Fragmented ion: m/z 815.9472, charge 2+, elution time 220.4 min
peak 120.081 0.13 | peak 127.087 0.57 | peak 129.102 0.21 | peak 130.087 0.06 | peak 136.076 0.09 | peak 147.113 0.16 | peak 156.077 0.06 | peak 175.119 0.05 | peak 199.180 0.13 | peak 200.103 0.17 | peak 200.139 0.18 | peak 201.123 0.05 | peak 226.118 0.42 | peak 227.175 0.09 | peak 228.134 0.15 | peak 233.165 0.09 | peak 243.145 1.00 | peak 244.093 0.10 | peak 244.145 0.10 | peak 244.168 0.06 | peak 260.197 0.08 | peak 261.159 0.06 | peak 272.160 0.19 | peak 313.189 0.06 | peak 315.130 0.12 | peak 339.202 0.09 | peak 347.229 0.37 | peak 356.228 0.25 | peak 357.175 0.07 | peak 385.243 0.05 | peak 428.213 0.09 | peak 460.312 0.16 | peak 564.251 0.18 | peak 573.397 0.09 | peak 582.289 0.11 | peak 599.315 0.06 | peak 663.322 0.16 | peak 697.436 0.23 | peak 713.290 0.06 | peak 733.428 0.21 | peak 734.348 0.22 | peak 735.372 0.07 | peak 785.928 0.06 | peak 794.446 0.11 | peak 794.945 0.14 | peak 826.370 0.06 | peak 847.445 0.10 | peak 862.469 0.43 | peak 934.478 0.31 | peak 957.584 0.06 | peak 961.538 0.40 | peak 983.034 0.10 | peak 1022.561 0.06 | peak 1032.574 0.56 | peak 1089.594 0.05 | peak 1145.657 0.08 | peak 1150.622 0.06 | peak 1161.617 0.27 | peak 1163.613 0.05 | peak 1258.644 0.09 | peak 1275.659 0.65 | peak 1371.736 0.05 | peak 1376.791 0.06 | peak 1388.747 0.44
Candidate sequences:
  [Carbamyl]-AKINEAVEC[Carbamidomethyl]LLSLK [almost certain, 98%]
Elemental formula: C70H123N19O23S
Monoisotopic mass: 1629.8760 Da
Precursor mass error: +2.4 ppm
Cleavages seen: 12 of 13
Source protein: Bifunctional glutamate/proline--tRNA ligase (EPRS1, P07814)
Protein positions: 848-861
Neutral mass: 1629.880 Da
Interpreted peaks:
peak 120.081 0.13 ? | peak 127.087 0.57 ? | peak 129.102 0.21 y1-18 | peak 130.087 0.06 y1-17 | peak 136.076 0.09 ? | peak 147.113 0.16 y1 | peak 156.077 0.06 ? | peak 175.119 0.05 ? | peak 199.180 0.13 LL-28 internal | peak 200.103 0.17 ? | peak 200.139 0.18 IN-28 internal | peak 201.123 0.05 LS internal | peak 226.118 0.42 b2-17 | peak 227.175 0.09 LL internal | peak 228.134 0.15 IN internal | peak 233.165 0.09 ? | peak 243.145 1.00 b2 | peak 244.093 0.10 NE internal | peak 244.145 0.10 ? | peak 244.168 0.06 ? | peak 260.197 0.08 y2 | peak 261.159 0.06 ? | peak 272.160 0.19 ? | peak 313.189 0.06 ? | peak 315.130 0.12 NEA internal | peak 339.202 0.09 b3-17 | peak 347.229 0.37 y3 | peak 356.228 0.25 b3 | peak 357.175 0.07 INE internal | peak 385.243 0.05 ? | peak 428.213 0.09 INEA internal | peak 460.312 0.16 y4 | peak 564.251 0.18 ? | peak 573.397 0.09 y5 | peak 582.289 0.11 b5-17 | peak 599.315 0.06 b5 | peak 663.322 0.16 ? | peak 697.436 0.23 ? | peak 713.290 0.06 ? | peak 733.428 0.21 y6 | peak 734.348 0.22 ? | peak 735.372 0.07 ? | peak 785.928 0.06 ? | peak 794.446 0.11 ? | peak 794.945 0.14 ? | peak 826.370 0.06 ? | peak 847.445 0.10 ? | peak 862.469 0.43 y7 | peak 934.478 0.31 ? | peak 957.584 0.06 ? | peak 961.538 0.40 y8 | peak 983.034 0.10 ? | peak 1022.561 0.06 ? | peak 1032.574 0.56 y9 | peak 1089.594 0.05 ? | peak 1145.657 0.08 ? | peak 1150.622 0.06 ? | peak 1161.617 0.27 y10 | peak 1163.613 0.05 ? | peak 1258.644 0.09 y11-17 | peak 1275.659 0.65 y11 | peak 1371.736 0.05 ? | peak 1376.791 0.06 ? | peak 1388.747 0.44 y12

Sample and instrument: Sample from Homo sapiens. Conditions of this sample: strain: LoVo. The digestion used trypsin. Which fragmentation method? HCD.